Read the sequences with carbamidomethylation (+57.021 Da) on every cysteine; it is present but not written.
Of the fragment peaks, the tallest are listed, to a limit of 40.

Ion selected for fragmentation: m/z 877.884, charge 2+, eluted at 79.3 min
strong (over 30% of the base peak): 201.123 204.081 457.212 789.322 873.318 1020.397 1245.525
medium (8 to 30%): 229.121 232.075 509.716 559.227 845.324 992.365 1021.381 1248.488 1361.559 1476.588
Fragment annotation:
232.075: b2
873.318: b7
1020.397: b8
559.227: b9++
1248.488: b10
1361.559: b11
1476.588: b12
204.081: a2
845.324: a7
201.123: int ID-CO
229.121: int ID
457.212: int PMID
789.322: int PEDHYF
Possible peptides:
1. CAPEDHYFPMIDLF (prob. 0.99)
Modifications: only the fixed ones; Formula: C81H111N17O23S2; Theoretical neutral mass: 1753.7480 Da; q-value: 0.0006; From protein: Twin-arginine translocation signal domain protein (BruAb1_0518, Q57EM5); Protein's organism: Brucella abortus

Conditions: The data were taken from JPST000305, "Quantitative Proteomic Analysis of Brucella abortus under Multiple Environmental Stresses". The sample comes from Brucella abortus. Conditions of this sample: strain: 104-M; material: cells. Digestion enzyme: trypsin. Acquisition was done on Q Exactive.